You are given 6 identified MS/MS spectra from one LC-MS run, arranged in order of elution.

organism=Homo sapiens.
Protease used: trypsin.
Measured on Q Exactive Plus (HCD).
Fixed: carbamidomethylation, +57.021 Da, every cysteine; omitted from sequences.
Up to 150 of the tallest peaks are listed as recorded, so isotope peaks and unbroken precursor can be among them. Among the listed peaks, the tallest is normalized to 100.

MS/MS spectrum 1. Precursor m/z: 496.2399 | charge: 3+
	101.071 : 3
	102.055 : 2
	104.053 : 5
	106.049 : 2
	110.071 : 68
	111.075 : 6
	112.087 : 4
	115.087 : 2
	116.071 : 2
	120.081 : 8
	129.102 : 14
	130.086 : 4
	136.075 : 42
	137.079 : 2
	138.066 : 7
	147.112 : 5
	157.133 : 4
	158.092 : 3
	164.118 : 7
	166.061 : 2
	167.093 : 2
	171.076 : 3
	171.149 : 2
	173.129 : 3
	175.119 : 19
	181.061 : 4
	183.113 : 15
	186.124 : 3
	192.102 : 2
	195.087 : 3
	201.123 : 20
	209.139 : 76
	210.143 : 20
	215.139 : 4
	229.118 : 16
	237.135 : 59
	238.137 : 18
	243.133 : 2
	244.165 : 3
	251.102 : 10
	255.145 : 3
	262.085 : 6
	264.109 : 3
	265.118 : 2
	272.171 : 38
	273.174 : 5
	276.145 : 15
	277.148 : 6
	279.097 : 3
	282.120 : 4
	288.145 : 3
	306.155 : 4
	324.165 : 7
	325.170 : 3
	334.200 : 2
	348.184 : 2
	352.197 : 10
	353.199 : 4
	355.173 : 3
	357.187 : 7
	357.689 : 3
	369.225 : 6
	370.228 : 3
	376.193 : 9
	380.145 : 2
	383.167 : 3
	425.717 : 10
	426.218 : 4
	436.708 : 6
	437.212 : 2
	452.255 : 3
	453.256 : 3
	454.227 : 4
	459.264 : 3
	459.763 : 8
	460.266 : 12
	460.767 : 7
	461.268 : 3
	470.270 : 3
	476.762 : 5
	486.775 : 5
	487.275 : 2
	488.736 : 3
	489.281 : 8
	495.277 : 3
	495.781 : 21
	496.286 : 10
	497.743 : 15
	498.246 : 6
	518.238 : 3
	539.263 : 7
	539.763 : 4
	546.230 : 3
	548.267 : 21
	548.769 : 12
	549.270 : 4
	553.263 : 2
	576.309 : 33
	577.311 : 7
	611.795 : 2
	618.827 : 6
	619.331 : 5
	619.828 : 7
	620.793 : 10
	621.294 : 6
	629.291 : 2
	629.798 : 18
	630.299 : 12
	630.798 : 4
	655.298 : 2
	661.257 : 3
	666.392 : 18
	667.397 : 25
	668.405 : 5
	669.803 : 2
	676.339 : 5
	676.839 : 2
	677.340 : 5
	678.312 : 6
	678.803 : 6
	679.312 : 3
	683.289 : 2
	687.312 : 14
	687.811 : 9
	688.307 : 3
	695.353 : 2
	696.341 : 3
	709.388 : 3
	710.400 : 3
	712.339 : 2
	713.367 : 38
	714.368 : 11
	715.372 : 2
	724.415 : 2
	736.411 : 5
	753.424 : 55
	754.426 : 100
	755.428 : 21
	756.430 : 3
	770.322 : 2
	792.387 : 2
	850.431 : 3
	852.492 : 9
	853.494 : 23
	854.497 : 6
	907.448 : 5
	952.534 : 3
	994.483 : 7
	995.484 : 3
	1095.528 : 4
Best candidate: LDYTSGHHSISNR
Match confidence: 99%
Not ruled out: none close
Modifications: none
Molecular formula: C62H95N21O22
Precursor error: +1.2 ppm
Backbone bonds with an ion: 11 of 12
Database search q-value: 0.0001
Stretches of unproven order: S11-N12
Peak assignments: 110.071 Imm-H, 111.075 Imm-H iso1, 112.087 Imm-R-NH3, 136.075 Imm-Y, 137.079 Imm-Y iso1, 158.092 y1-NH3, 175.119 y1, 201.123 a2, 229.118 b2, 264.109 int SGH-H2O, 282.120 int SGH, 348.184 y6-H2O^2, 357.187 y6^2, 357.689 y6^2 iso1, 376.193 y3, 380.145 int DYT, 383.167 int TSGH, 425.717 y7^2, 426.218 y7^2 iso1, 454.227 y8^2, 488.736 y9-H2O^2, 489.281 y4, 539.263 y10-H2O^2, 539.763 y10-H2O^2 iso1, 548.267 y10^2, 548.769 y10^2 iso1, 549.270 y10^2 iso2, 576.309 y5, 577.311 y5 iso1, 620.793 y11-H2O^2, 621.294 y11-H2O^2 iso1, 629.798 y11^2, 630.299 y11^2 iso1, 630.798 y11^2 iso2, 678.312 y12-H2O^2, 678.803 y12-NH3^2, 687.312 y12^2, 687.811 y12^2 iso1, 688.307 y12^2 iso2, 695.353 y6-H2O, 696.341 y6-NH3, 713.367 y6, 714.368 y6 iso1, 715.372 y6 iso2, 850.431 y7, 907.448 y8, 994.483 y9, 995.484 y9 iso1, 1095.528 y10
Looks chimeric with: HVSPVTPPR [z=2] - 237.135 b2, 272.171 y2, 324.165 b3, 369.225 y3, 470.270 y4, 666.392 y6, 753.424 y7, 852.492 y8

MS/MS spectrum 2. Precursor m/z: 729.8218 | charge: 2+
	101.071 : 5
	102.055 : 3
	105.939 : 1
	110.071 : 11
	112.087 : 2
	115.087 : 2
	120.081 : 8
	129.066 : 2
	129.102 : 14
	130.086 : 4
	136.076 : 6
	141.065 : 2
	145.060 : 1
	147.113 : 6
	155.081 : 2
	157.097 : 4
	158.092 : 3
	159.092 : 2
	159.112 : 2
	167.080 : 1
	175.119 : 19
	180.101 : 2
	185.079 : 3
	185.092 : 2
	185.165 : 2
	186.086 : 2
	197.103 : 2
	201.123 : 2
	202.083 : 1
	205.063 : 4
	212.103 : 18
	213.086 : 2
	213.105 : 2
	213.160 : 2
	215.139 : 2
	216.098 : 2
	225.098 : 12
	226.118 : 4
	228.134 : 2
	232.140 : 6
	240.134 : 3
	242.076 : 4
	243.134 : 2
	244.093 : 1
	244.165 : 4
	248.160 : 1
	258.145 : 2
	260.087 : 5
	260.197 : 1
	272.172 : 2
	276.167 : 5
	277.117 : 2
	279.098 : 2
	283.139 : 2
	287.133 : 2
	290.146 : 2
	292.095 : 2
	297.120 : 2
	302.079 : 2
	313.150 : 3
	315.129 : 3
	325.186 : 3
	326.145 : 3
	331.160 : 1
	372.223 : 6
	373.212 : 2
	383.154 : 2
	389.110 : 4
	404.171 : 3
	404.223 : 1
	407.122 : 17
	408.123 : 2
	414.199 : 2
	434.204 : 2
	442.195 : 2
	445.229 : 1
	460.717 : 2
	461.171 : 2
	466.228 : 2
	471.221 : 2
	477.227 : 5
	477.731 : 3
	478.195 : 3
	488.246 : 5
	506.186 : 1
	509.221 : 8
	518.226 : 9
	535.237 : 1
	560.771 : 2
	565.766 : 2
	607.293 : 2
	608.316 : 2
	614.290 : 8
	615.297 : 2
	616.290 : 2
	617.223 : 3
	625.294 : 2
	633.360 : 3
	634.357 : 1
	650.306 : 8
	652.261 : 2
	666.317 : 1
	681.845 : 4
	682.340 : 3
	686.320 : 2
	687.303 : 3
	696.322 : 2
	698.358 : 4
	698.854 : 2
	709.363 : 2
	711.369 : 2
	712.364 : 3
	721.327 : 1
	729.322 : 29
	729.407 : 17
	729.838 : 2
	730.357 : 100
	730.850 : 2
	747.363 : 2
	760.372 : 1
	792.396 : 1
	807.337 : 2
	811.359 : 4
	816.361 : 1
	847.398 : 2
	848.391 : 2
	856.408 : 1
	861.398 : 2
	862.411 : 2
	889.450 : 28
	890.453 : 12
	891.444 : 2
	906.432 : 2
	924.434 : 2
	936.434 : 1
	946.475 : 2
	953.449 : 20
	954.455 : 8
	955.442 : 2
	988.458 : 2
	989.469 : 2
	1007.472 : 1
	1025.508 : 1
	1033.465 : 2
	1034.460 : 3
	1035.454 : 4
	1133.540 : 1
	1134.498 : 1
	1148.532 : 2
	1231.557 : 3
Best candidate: DSGM[Oxidation]VPM[Oxidation]TGFTQR
Match confidence: 99%
Not ruled out: none close
Modifications: oxidation on M4 and oxidation on M7
Molecular formula: C59H95N17O22S2
Precursor error: +0.8 ppm
Backbone bonds with an ion: 7 of 12
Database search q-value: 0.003
Stretches of unproven order: D1-G3, P6-M7, G9-F10, T11-Q12
Peak assignments: 101.071 Imm-Q, 112.087 Imm-R-NH3, 120.081 Imm-F, 158.092 y1-NH3, 175.119 y1, 242.076 b3-H2O, 260.087 b3, 292.095 int SGM[Oxidation], 389.110 b4-H2O, 404.223 y3, 407.122 b4, 408.123 b4 iso1, 434.204 int GFTQ, 442.195 b5-CH4SO, 445.229 y8-CH4SO^2, 477.227 y8^2, 477.731 y8^2 iso1, 478.195 a5, 506.186 b5, 608.316 y5, 709.363 y6, 792.396 y7-CH4SO, 889.450 y8-CH4SO, 890.453 y8-CH4SO iso1, 953.449 y8, 954.455 y8 iso1

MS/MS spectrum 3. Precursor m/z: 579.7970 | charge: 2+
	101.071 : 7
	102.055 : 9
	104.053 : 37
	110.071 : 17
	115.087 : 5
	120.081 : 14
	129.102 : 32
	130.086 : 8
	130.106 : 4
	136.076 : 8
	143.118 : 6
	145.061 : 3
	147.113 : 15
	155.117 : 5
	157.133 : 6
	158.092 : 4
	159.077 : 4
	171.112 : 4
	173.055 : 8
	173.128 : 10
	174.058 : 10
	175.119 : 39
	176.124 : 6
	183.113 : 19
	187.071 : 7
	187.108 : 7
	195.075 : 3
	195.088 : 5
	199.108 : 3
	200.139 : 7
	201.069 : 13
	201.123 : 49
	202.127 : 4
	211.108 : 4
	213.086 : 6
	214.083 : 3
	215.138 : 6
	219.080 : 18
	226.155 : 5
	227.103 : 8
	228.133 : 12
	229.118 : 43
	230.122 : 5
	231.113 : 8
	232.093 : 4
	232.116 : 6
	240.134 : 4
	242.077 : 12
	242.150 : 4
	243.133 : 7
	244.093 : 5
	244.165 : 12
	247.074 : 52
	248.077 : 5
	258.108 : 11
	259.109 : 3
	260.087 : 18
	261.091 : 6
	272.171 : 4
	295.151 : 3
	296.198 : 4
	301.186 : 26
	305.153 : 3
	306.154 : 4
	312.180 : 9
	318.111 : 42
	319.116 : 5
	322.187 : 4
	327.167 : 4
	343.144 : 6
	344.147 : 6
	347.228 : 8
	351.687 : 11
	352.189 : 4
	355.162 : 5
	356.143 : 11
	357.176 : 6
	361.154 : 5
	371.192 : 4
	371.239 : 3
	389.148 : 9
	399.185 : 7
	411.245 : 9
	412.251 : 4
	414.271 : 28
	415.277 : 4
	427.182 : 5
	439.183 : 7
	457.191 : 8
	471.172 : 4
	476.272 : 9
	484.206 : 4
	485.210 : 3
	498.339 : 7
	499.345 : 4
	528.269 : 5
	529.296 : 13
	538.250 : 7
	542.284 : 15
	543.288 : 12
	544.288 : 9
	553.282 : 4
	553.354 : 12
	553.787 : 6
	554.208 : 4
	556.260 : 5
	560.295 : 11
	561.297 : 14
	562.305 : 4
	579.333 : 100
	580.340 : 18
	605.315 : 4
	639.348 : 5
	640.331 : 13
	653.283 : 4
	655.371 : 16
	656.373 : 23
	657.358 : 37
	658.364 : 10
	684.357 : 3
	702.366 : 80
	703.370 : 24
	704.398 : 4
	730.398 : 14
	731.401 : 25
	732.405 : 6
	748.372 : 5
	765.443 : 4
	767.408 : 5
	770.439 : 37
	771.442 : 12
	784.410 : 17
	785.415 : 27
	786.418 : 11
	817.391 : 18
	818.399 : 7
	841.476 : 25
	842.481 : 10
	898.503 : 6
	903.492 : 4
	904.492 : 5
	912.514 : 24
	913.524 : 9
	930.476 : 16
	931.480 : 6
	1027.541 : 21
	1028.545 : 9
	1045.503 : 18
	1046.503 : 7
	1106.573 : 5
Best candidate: MDAAIQDLGPK
Match confidence: 99%
Not ruled out: none close
Modifications: none
Molecular formula: C49H83N13O17S
Precursor error: +3.8 ppm
Backbone bonds with an ion: 10 of 10
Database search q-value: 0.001
Stretches of unproven order: none
Peak assignments: 101.071 Imm-Q, 104.053 Imm-M, 129.102 y1-H2O, 130.086 y1-NH3, 130.106 y1-H2O iso1, 147.113 y1, 219.080 a2, 226.155 y2-H2O, 244.165 y2, 247.074 b2, 248.077 b2 iso1, 258.108 int DAA, 259.109 int DAA iso1, 301.186 y3, 318.111 b3, 319.116 b3 iso1, 357.176 int IQD, 361.154 a4, 371.192 int DAAI, 389.148 b4, 414.271 y4, 415.277 y4 iso1, 529.296 y5, 639.348 y6-H2O, 640.331 y6-NH3, 657.358 y6, 658.364 y6 iso1, 770.439 y7, 771.442 y7 iso1, 841.476 y8, 842.481 y8 iso1, 912.514 y9, 913.524 y9 iso1, 1027.541 y10, 1028.545 y10 iso1

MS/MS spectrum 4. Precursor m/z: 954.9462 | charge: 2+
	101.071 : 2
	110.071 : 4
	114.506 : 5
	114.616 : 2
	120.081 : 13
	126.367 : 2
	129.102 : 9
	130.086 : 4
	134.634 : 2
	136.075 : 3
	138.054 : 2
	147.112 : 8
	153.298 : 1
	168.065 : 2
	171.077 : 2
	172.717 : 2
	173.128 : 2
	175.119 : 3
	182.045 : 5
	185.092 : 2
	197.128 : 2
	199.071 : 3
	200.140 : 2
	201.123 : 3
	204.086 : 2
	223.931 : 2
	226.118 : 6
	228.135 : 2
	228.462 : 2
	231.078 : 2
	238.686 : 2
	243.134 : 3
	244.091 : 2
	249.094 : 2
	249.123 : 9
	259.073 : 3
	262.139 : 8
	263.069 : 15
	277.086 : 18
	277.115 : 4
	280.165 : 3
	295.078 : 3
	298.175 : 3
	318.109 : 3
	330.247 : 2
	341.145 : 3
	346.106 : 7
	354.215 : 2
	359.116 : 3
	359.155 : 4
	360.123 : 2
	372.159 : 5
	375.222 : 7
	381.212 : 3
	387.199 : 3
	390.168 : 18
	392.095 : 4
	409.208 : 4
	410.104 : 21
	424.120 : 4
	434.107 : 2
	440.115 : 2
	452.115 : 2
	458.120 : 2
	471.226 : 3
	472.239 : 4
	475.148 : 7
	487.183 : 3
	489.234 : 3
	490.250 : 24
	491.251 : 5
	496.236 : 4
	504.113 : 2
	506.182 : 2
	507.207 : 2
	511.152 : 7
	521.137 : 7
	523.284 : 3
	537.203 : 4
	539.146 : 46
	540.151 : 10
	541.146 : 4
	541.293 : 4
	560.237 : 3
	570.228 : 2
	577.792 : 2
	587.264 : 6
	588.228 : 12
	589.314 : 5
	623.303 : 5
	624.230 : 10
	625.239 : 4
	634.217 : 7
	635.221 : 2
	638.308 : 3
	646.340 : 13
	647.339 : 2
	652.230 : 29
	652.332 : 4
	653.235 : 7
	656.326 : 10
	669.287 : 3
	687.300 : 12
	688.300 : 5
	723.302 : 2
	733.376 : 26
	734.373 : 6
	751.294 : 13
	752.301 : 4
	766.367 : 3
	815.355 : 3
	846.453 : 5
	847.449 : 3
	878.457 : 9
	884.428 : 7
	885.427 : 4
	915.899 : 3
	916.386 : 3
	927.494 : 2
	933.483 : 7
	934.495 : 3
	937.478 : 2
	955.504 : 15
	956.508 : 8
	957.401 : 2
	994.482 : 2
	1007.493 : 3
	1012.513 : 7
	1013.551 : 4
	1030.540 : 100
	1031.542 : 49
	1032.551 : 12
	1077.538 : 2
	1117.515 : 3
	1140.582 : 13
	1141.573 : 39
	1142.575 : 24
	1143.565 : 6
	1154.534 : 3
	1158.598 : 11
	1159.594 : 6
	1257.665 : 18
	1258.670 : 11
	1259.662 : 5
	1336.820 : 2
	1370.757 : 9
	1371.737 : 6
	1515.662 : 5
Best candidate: DM[Oxidation]M[Oxidation]ELVQPSISGVDLDK
Match confidence: 99%
Not ruled out: none close
Modifications: oxidation on M2 and oxidation on M3
Molecular formula: C79H133N19O31S2
Precursor error: -4.1 ppm
Backbone bonds with an ion: 15 of 16
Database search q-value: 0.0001
Stretches of unproven order: D1-M2
Peak assignments: 101.071 Imm-Q, 129.102 y1-H2O, 130.086 y1-NH3, 147.112 y1, 173.128 int SI-CO, 185.092 int PS, 199.071 b2-CH4SO, 200.140 int VQ-CO, 201.123 int SI, 226.118 int QP, 228.135 int VQ, 243.134 int EL, 259.073 int M[Oxidation]E-H2O, 262.139 y2, 263.069 b2, 277.086 int M[Oxidation]E, 280.165 int PSI-H2O, 295.078 int M[Oxidation]M[Oxidation], 298.175 int PSI, 346.106 b3-CH4SO, 359.155 int SGVD, 372.159 int M[Oxidation]EL-H2O, 375.222 y3, 390.168 int M[Oxidation]EL, 392.095 b3-H2O, 410.104 b3, 424.120 int M[Oxidation]M[Oxidation]E, 472.239 y4-H2O, 475.148 b4-CH4SO, 489.234 int M[Oxidation]ELV, 490.250 y4, 491.251 y4 iso1, 511.152 a4, 521.137 b4-H2O, 537.203 int M[Oxidation]M[Oxidation]EL, 539.146 b4, 540.151 b4 iso1, 541.293 int PSISGV, 588.228 b5-CH4SO, 589.314 y5, 634.217 b5-H2O, 635.221 b5-H2O iso1, 646.340 y6, 647.339 y6 iso1, 652.230 b5, 653.235 b5 iso1, 687.300 b6-CH4SO, 688.300 b6-CH4SO iso1, 723.302 a6, 733.376 y7, 734.373 y7 iso1, 751.294 b6, 752.301 b6 iso1, 815.355 b7-CH4SO, 846.453 y8, 847.449 y8 iso1, 933.483 y9, 1030.540 y10, 1031.542 y10 iso1, 1032.551 y10 iso2, 1140.582 y11-H2O, 1141.573 y11-NH3, 1142.575 y11-NH3 iso1, 1158.598 y11, 1159.594 y11 iso1, 1257.665 y12, 1258.670 y12 iso1, 1370.757 y13

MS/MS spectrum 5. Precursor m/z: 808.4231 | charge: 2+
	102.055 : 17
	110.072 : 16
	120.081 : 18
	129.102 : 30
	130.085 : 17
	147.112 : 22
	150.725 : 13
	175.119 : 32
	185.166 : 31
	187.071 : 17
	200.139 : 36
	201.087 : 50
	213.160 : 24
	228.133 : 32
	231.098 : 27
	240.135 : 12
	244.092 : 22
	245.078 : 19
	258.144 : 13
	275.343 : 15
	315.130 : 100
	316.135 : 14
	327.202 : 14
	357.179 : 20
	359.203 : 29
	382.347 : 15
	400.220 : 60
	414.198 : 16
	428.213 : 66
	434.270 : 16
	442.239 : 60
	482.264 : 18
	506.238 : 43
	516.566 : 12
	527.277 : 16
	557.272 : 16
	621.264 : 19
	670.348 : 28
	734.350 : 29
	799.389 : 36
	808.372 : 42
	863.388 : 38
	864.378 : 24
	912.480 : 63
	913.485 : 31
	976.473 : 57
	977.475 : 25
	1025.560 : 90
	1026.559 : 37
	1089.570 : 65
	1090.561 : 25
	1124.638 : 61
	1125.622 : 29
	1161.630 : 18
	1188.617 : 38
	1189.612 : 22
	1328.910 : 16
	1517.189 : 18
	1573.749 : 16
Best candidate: AENIVLLELDM[Oxidation]PSR
Match confidence: 99%
Not ruled out: none close
Modifications: oxidation on M11
Molecular formula: C69H118N18O24S
Precursor error: +1.8 ppm
Backbone bonds with an ion: 11 of 13
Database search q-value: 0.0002
Stretches of unproven order: A1-E2, P12-S13
Peak assignments: 102.055 Imm-E, 175.119 y1, 201.087 b2, 315.130 b3, 316.135 b3 iso1, 327.202 int NIV, 357.179 int ENI, 359.203 y3, 400.220 a4, 428.213 b4, 442.239 y4-CH4SO, 506.238 y4, 527.277 b5, 621.264 y5, 670.348 y6-CH4SO, 734.350 y6, 799.389 y7-CH4SO, 863.388 y7, 912.480 y8-CH4SO, 913.485 y8-CH4SO iso1, 976.473 y8, 977.475 y8 iso1, 1025.560 y9-CH4SO, 1026.559 y9-CH4SO iso1, 1188.617 y10, 1189.612 y10 iso1

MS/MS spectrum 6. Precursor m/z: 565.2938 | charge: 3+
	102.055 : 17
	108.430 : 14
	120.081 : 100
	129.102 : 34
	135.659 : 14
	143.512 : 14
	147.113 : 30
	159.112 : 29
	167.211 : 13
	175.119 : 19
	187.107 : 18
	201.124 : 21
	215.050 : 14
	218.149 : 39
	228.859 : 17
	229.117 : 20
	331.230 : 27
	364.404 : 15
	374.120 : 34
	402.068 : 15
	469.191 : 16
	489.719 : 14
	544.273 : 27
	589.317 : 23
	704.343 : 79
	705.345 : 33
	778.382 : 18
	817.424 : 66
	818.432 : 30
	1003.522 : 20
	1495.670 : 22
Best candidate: DKNSVFSVLDEEIAK
Match confidence: 99%
Not ruled out: none close
Modifications: none
Molecular formula: C74H120N18O27
Precursor error: +1.5 ppm
Backbone bonds with an ion: 9 of 14
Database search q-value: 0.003
Stretches of unproven order: D1-V5
Peak assignments: 102.055 Imm-E, 120.081 Imm-F, 129.102 y1-H2O, 147.113 y1, 159.112 int SV-CO, 187.107 int SV, 201.124 y2-NH3, 218.149 y2, 229.117 int LD, 331.230 y3, 374.120 int DEE, 544.273 b5, 589.317 y5, 704.343 y6, 705.345 y6 iso1, 778.382 b7, 817.424 y7, 818.432 y7 iso1, 1003.522 y9